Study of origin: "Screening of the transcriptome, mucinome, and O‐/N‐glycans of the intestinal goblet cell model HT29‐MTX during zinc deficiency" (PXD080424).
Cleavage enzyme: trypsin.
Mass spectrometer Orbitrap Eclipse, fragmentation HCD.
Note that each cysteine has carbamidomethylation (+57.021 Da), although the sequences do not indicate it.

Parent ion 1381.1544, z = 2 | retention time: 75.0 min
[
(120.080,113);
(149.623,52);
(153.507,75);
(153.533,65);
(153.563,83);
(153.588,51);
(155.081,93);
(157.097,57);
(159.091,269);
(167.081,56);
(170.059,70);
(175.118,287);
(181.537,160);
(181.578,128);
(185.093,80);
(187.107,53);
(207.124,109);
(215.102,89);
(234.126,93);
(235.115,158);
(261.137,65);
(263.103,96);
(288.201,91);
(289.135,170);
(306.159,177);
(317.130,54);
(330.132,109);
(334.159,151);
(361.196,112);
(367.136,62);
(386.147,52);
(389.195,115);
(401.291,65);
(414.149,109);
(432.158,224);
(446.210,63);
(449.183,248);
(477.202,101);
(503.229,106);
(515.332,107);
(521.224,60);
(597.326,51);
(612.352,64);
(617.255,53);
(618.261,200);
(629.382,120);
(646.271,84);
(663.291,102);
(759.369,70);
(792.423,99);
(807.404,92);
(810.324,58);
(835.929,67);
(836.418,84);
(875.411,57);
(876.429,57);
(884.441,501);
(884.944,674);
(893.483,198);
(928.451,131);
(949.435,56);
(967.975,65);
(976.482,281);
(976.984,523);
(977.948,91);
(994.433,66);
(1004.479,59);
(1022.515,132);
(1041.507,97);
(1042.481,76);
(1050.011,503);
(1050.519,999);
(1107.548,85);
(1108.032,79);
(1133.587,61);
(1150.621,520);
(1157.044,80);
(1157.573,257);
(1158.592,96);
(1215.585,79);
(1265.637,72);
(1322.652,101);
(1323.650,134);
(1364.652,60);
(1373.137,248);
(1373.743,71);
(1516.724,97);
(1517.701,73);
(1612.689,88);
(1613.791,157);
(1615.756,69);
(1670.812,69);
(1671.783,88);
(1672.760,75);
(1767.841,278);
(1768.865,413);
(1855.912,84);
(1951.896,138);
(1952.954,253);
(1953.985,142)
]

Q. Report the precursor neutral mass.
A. In daltons, 2760.294, from (m/z − 1.00728) × 2.

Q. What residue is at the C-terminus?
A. R = arginine.

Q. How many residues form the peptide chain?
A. The peptide is 24 residues long.

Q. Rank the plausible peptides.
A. WFDVDFPSPGPHGGDKETYNNIIR, probability 0.99

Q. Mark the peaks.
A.
* 120.08 = imm(F)
* 159.09 = imm(W)
* 175.12 = y1+
* 288.20 = y2+
* 306.16 = a2+
* 330.13 = DVD internal
* 334.16 = b2+
* 367.14 = HGGD internal
* 389.20 = PGPH internal
* 401.29 = y3+
* 446.21 = PGPHG internal
* 449.18 = b3+
* 515.33 = y4+
* 612.35 = y5-NH3+
* 629.38 = y5+
* 792.42 = y6+
* 807.40 = y14++
* 835.93 = y15++
* 884.44 = y16++
* 884.94 = y16++ M+1
* 893.48 = y7+
* 967.98 = y18-NH3++
* 976.48 = y18++
* 976.98 = y18++ M+1
* 994.43 = b8+
* 1022.52 = y8+
* 1041.51 = y19-NH3++
* 1050.01 = y19++
* 1050.52 = y19++ M+1
* 1107.55 = y20++
* 1133.59 = y9-NH3+
* 1150.62 = y9+
* 1157.04 = y21++
* 1265.64 = y10+
* 1322.65 = y11+
* 1323.65 = y11+ M+1
* 1516.72 = y13+
* 1613.79 = y14+
* 1670.81 = y15+
* 1951.90 = b18-H2O+

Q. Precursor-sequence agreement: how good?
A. Error +0.4 ppm vs. calculated m/z 1381.1539.

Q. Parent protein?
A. Mucin-5AC (MUC5AC, P98088), residues 1752 to 1775.